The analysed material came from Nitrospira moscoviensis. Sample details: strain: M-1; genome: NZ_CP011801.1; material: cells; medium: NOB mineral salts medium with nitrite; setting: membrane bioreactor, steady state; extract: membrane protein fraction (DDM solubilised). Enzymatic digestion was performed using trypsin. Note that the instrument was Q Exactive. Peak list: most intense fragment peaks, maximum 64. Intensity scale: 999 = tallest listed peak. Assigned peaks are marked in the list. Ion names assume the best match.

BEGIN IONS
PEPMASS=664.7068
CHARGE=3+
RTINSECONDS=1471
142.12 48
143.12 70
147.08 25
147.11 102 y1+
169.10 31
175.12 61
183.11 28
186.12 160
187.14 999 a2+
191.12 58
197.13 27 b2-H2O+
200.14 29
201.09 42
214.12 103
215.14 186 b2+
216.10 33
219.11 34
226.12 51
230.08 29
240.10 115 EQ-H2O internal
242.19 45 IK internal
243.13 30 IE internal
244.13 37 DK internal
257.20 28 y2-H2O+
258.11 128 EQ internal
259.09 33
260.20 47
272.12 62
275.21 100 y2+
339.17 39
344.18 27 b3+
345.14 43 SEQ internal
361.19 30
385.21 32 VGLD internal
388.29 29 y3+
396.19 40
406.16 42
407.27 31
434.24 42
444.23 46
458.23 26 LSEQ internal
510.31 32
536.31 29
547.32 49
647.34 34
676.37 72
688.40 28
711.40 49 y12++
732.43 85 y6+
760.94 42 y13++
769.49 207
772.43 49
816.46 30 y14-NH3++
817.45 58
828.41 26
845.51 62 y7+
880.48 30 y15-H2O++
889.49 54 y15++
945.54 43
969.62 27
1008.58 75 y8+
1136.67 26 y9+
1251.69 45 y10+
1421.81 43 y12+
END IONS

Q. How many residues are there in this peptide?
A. 17 residues long.

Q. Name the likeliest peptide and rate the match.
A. TIEQVGLDKYLSEQIKK [near certain, 99%]